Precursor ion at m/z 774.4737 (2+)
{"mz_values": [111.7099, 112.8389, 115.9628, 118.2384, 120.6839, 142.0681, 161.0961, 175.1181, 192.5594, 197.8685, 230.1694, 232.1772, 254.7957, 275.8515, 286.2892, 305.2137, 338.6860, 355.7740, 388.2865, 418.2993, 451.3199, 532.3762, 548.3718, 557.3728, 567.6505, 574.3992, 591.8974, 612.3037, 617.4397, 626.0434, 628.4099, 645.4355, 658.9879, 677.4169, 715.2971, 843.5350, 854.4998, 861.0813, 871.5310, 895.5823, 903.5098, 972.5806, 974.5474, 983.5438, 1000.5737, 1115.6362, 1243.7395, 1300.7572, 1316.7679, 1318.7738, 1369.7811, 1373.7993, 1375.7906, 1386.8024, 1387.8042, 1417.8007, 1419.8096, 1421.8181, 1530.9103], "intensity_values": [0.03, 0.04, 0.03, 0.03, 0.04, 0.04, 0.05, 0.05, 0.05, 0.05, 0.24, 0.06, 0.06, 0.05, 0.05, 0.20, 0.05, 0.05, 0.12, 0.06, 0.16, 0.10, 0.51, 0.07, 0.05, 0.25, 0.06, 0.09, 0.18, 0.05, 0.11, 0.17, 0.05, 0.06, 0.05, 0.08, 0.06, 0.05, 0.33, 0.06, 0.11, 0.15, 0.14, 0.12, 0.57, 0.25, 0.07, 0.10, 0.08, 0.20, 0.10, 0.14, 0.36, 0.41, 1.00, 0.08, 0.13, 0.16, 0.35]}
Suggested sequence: (+304.21)-IRAPEEPK(+304.21)
Reliability: firm
PTMs: a TMTpro tag on the N-terminus and a TMTpro tag on K8; Formula: C57[13C]14H120N14[15N]4O19; Monoisotopic mass: 1546.9328 Da; Intensity explained: 40%; Backbone bonds with an ion: 6 of 7; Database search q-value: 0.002; Protein: Titin (Ttn, A2ASS6); Protein positions: 11417-11424
Explained peaks: {"305.2137": "cleaved tag", "418.2993": "b1", "451.3199": "y1", "548.3718": "y2", "557.3728": "b2-NH3", "574.3992": "b2", "617.4397": "a3", "628.4099": "b3-NH3", "645.4355": "b3", "677.4169": "y3", "843.5350": "a5", "854.4998": "b5-NH3", "871.5310": "b5", "903.5098": "y5", "972.5806": "a6", "974.5474": "y6", "983.5438": "b6-NH3", "1000.5737": "b6"}

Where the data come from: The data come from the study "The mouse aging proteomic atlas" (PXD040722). Taxonomy: Mus musculus. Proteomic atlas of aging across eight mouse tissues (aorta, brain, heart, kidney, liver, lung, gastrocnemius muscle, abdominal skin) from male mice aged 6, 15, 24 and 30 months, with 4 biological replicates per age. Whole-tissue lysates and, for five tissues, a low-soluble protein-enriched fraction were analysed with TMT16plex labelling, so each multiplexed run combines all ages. The sample: strain: C57BL/6J; genotype: wild type; mixed in run: ages 6, 15, 24 and 30 months. Protein cleavage by trypsin. The data come from Orbitrap Fusion Lumos.